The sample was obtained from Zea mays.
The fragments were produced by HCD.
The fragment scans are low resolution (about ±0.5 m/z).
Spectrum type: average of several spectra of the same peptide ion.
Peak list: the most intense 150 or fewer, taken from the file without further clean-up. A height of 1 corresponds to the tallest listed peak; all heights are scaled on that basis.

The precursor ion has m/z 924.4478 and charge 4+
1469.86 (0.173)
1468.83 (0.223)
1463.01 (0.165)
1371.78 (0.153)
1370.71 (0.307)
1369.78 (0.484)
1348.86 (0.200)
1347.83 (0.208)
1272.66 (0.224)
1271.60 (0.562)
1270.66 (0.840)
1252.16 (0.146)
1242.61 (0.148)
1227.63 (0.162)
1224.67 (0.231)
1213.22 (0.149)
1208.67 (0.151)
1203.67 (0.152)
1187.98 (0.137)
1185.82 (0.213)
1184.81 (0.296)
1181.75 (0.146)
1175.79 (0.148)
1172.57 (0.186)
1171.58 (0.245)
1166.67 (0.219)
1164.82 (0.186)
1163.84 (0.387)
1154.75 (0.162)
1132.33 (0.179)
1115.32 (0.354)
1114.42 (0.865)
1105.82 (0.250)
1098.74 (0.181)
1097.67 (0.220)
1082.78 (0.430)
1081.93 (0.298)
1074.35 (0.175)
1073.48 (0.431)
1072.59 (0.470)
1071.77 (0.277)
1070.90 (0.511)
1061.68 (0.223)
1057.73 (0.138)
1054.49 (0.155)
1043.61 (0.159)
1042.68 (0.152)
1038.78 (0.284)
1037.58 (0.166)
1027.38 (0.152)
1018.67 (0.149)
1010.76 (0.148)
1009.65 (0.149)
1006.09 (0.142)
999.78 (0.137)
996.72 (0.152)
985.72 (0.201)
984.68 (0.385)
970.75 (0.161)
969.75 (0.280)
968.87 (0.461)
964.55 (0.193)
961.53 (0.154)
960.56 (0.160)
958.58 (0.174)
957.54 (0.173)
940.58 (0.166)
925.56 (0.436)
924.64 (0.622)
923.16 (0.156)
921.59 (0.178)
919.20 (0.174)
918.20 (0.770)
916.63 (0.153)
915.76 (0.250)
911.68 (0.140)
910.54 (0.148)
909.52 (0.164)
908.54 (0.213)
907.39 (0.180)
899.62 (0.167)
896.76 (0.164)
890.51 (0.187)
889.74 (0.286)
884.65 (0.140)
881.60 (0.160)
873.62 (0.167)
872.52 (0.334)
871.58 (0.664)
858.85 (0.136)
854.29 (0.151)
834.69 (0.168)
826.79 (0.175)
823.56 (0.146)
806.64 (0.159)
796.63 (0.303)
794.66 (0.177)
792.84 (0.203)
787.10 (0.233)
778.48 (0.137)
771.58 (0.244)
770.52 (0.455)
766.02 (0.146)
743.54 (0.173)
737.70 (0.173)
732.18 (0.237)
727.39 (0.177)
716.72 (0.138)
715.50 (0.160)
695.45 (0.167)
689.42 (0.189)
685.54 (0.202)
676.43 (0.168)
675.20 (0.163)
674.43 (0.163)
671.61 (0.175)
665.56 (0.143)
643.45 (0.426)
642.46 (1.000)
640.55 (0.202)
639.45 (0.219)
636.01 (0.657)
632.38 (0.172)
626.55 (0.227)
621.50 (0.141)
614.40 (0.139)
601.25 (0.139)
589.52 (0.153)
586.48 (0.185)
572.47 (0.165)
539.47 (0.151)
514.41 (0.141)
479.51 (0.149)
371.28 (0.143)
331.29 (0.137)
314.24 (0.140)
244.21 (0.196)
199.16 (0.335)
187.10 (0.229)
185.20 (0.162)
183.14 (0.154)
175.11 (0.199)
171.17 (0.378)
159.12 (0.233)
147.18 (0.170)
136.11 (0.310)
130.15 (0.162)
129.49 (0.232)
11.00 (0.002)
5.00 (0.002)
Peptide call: VVDSTHPGFSAGDVVSGM[Oxidation]TGWEDYSLITKPEQLR
Estimated probability: 99%
Runners-up: -
Chemical formula: C162H248N42O55S | Calculated mass: 3693.7621 Da | Bond coverage: 19 of 33 | Stretches of unproven order: S4-H6, P7-F9, A11-D13, G17-T19, G20-W21, E22-D23, P30-L33
Peak annotations: immonium Y at 136.11; immonium W at 159.12; a2 at 171.17; y1 at 175.11; b2 at 199.16; b3 at 314.24; b10²⁺ at 514.41; b13²⁺ at 636.01; b6 at 639.45; y5 at 642.46; y5 iso1 at 643.45; b14²⁺ at 685.54; y6 at 770.52; y6 iso1 at 771.58; b16²⁺ at 778.48; y13²⁺ at 796.63; y7 at 871.58; y7 iso1 at 872.52; y15²⁺ at 918.20; b9 at 940.58; y8 at 984.68; y8 iso1 at 985.72; y18²⁺ at 1070.90; y9 at 1097.67; y9 iso1 at 1098.74; y19²⁺ at 1114.42; y20²⁺ at 1163.84; y10 at 1184.81; y10 iso1 at 1185.82; y21²⁺ at 1213.22; a13 at 1242.61; b13 or y22²⁺ at 1270.66; y11 at 1347.83; y11 iso1 at 1348.86; b14 at 1369.78; b14 iso1 at 1370.71; y12 or b28²⁺ at 1463.01; b15 at 1468.83; b15 iso1 at 1469.86